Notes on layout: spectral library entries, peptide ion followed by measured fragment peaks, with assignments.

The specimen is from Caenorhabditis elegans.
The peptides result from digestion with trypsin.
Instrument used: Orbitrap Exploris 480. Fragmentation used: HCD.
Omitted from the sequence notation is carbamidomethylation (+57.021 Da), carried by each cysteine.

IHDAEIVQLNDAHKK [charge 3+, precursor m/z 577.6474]
129.1014	62	y1-H2O
136.0749	25	?
147.1121	34	y1
166.0604	33	?
173.0909	39	AE-CO internal
175.1178	26	?
201.0861	38	AE internal
228.1325	22	VQ internal
234.1209	18	?
251.1480	36	b2
257.1380	27	?
258.1555	21	?
275.2049	18	y2
279.1325	47	?
285.1330	27	?
316.1121	23	DAE internal
366.1745	16	b3
468.7445	18	y8-NH3++
483.2956	16	y4
539.9453	35	y14+++
566.2546	81	b5
568.2660	17	?
569.2597	18	?
665.3175	18	?
679.3370	100	b6
712.3708	50	y6
740.8765	19	y13++
741.3851	22	?
778.4109	32	b7
825.4557	58	y7
826.4446	16	?
867.3505	16	?
868.3544	18	?
911.4029	18	?
912.4177	17	?
936.4882	34	y8-NH3
937.4762	18	?
953.4936	48	?
954.4178	33	?
1052.5624	16	y9
Probability: 90%